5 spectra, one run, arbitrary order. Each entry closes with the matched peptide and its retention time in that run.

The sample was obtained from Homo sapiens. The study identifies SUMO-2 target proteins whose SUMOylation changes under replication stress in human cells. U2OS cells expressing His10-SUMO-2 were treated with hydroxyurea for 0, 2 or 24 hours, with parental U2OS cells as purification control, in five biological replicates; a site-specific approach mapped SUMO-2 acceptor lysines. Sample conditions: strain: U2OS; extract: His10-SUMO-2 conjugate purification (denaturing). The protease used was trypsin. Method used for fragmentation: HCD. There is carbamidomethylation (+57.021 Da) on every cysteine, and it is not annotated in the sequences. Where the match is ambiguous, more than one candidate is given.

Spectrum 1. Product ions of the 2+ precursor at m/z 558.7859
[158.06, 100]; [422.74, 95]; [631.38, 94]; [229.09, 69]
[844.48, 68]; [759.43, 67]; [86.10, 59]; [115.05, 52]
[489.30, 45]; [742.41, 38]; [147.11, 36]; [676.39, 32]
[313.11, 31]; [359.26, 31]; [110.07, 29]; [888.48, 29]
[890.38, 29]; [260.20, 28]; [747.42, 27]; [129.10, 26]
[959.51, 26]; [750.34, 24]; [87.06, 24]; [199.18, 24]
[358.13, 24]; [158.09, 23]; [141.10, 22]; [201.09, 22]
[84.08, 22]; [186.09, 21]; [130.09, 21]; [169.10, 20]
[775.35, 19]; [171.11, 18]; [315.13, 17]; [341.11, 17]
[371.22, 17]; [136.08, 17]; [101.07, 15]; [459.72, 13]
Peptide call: (+43.01)-NAEQAATQLK - very strong, 99%
Assignments:
[158.06, 100] b1; [422.74, 95] ?; [631.38, 94] y6; [229.09, 69] b2
[844.48, 68] ?; [759.43, 67] y7; [86.10, 59] imm L/I; [115.05, 52] ?
[489.30, 45] y4; [742.41, 38] y7-NH3; [147.11, 36] y1; [676.39, 32] ?
[313.11, 31] ?; [359.26, 31] ?; [110.07, 29] ?; [888.48, 29] y8
[890.38, 29] ?; [260.20, 28] y2; [747.42, 27] ?; [129.10, 26] y1-H2O
[959.51, 26] y9; [750.34, 24] ?; [87.06, 24] imm N; [199.18, 24] ?
[358.13, 24] b3; [158.09, 23] ?; [141.10, 22] ?; [201.09, 22] int(AE)
[84.08, 22] imm K-NH3; [186.09, 21] ?; [130.09, 21] y1-NH3; [169.10, 20] ?
[775.35, 19] ?; [171.11, 18] ?; [315.13, 17] ?; [341.11, 17] b3-NH3
[371.22, 17] ?; [136.08, 17] ?; [101.07, 15] imm Q; [459.72, 13] ?
Recorded at 38.6 min

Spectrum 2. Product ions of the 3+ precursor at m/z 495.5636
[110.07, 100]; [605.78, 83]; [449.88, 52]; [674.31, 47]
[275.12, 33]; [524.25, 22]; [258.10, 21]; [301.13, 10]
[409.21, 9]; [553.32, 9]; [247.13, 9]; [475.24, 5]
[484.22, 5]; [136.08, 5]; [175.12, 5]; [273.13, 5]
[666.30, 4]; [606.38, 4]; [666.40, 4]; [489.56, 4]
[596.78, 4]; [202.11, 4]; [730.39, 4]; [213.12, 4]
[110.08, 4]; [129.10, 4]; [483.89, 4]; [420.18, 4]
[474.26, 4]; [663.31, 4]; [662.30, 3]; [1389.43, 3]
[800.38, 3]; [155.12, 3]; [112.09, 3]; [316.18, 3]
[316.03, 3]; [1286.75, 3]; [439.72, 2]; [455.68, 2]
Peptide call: HHYTEGERGWGR - very strong, 99%
Assignments:
[110.07, 100] imm H; [605.78, 83] y10²⁺; [449.88, 52] y11³⁺; [674.31, 47] y11²⁺
[275.12, 33] b2; [524.25, 22] y9²⁺; [258.10, 21] ?; [301.13, 10] int(HY)
[409.21, 9] y7²⁺; [553.32, 9] ?; [247.13, 9] a2; [475.24, 5] y4
[484.22, 5] ?; [136.08, 5] imm Y; [175.12, 5] y1; [273.13, 5] int(HY-CO)
[666.30, 4] ?; [606.38, 4] ?; [666.40, 4] ?; [489.56, 4] parent-H2O³⁺
[596.78, 4] y10-H2O²⁺; [202.11, 4] ?; [730.39, 4] ?; [213.12, 4] ?
[110.08, 4] ?; [129.10, 4] ?; [483.89, 4] ?; [420.18, 4] b3-H2O
[474.26, 4] ?; [663.31, 4] ?; [662.30, 3] ?; [1389.43, 3] ?
[800.38, 3] y7-NH3; [155.12, 3] ?; [112.09, 3] imm R-NH3; [316.18, 3] y5²⁺
[316.03, 3] ?; [1286.75, 3] ?; [439.72, 2] ?; [455.68, 2] ?
Recorded at 18.9 min

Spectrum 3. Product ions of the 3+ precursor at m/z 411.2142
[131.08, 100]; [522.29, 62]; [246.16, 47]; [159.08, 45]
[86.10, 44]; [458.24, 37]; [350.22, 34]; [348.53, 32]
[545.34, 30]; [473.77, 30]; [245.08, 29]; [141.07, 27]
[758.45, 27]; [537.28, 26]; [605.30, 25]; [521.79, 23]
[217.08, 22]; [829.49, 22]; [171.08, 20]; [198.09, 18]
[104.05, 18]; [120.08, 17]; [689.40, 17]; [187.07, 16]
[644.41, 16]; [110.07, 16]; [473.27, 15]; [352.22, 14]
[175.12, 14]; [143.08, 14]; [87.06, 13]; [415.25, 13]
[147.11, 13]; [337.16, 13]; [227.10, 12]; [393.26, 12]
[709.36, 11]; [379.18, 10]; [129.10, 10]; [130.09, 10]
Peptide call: SADEANVLREK - very strong, 99%
Assignments:
[131.08, 100] a2; [522.29, 62] ?; [246.16, 47] ?; [159.08, 45] b2
[86.10, 44] imm L/I; [458.24, 37] ?; [350.22, 34] ?; [348.53, 32] ?
[545.34, 30] y4; [473.77, 30] ?; [245.08, 29] ?; [141.07, 27] b2-H2O
[758.45, 27] y6; [537.28, 26] y9²⁺; [605.30, 25] ?; [521.79, 23] ?
[217.08, 22] ?; [829.49, 22] y7; [171.08, 20] ?; [198.09, 18] ?
[104.05, 18] ?; [120.08, 17] ?; [689.40, 17] ?; [187.07, 16] ?
[644.41, 16] y5; [110.07, 16] ?; [473.27, 15] ?; [352.22, 14] ?
[175.12, 14] ?; [143.08, 14] ?; [87.06, 13] imm N; [415.25, 13] y7²⁺
[147.11, 13] y1; [337.16, 13] ?; [227.10, 12] ?; [393.26, 12] ?
[709.36, 11] ?; [379.18, 10] ?; [129.10, 10] y1-H2O; [130.09, 10] y1-NH3
Recorded at 26.2 min

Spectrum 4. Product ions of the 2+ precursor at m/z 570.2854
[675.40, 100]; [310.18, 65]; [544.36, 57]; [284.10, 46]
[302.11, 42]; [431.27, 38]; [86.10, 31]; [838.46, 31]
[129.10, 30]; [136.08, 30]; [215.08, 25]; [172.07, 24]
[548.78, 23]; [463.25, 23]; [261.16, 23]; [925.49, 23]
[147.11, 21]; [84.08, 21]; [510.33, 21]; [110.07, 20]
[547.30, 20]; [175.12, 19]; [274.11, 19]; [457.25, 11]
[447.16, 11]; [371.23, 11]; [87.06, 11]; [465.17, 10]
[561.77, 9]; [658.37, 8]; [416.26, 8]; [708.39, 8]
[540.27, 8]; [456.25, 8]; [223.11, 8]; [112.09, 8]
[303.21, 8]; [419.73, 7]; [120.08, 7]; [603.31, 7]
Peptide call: (+43.01)-GNSYMIQRK - very strong, 99%
Assignments:
[675.40, 100] y5; [310.18, 65] ?; [544.36, 57] y4; [284.10, 46] b3-H2O
[302.11, 42] b3; [431.27, 38] y3; [86.10, 31] imm L/I; [838.46, 31] y6
[129.10, 30] y1-H2O; [136.08, 30] imm Y; [215.08, 25] b2; [172.07, 24] ?
[548.78, 23] ?; [463.25, 23] y7²⁺; [261.16, 23] ?; [925.49, 23] y7
[147.11, 21] y1; [84.08, 21] imm K-NH3; [510.33, 21] ?; [110.07, 20] ?
[547.30, 20] ?; [175.12, 19] ?; [274.11, 19] a3; [457.25, 11] ?
[447.16, 11] b4-H2O; [371.23, 11] ?; [87.06, 11] imm N; [465.17, 10] b4
[561.77, 9] parent-NH3²⁺; [658.37, 8] y5-NH3; [416.26, 8] ?; [708.39, 8] ?
[540.27, 8] ?; [456.25, 8] ?; [223.11, 8] ?; [112.09, 8] imm R-NH3
[303.21, 8] y2; [419.73, 7] y6²⁺; [120.08, 7] ?; [603.31, 7] ?
Recorded at 31.0 min

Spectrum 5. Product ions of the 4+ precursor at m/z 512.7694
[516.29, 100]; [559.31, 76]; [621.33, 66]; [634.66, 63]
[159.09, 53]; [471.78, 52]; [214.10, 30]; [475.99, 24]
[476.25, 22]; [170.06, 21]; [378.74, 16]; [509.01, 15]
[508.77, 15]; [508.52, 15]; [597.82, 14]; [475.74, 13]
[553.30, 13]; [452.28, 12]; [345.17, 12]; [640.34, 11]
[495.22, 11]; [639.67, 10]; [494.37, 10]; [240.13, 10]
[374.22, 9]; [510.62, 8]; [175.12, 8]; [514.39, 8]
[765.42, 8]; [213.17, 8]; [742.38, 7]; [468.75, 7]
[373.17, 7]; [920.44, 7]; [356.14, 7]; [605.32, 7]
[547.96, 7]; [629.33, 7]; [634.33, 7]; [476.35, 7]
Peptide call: WWEPVRHDGELLRGAAR - very strong, 99%
Assignments:
[516.29, 100] y14³⁺; [559.31, 76] y15³⁺; [621.33, 66] y16³⁺; [634.66, 63] ?
[159.09, 53] imm W; [471.78, 52] y9²⁺; [214.10, 30] ?; [475.99, 24] ?
[476.25, 22] ?; [170.06, 21] ?; [378.74, 16] y7²⁺; [509.01, 15] parent-NH3⁴⁺ M+2
[508.77, 15] parent-NH3⁴⁺ M+1; [508.52, 15] parent-NH3⁴⁺; [597.82, 14] y11²⁺; [475.74, 13] ?
[553.30, 13] ?; [452.28, 12] ?; [345.17, 12] a2; [640.34, 11] ?
[495.22, 11] ?; [639.67, 10] ?; [494.37, 10] ?; [240.13, 10] ?
[374.22, 9] y4; [510.62, 8] ?; [175.12, 8] y1; [514.39, 8] ?
[765.42, 8] y14-NH3²⁺; [213.17, 8] ?; [742.38, 7] ?; [468.75, 7] ?
[373.17, 7] b2; [920.44, 7] ?; [356.14, 7] ?; [605.32, 7] ?
[547.96, 7] ?; [629.33, 7] ?; [634.33, 7] ?; [476.35, 7] ?
Recorded at 50.3 min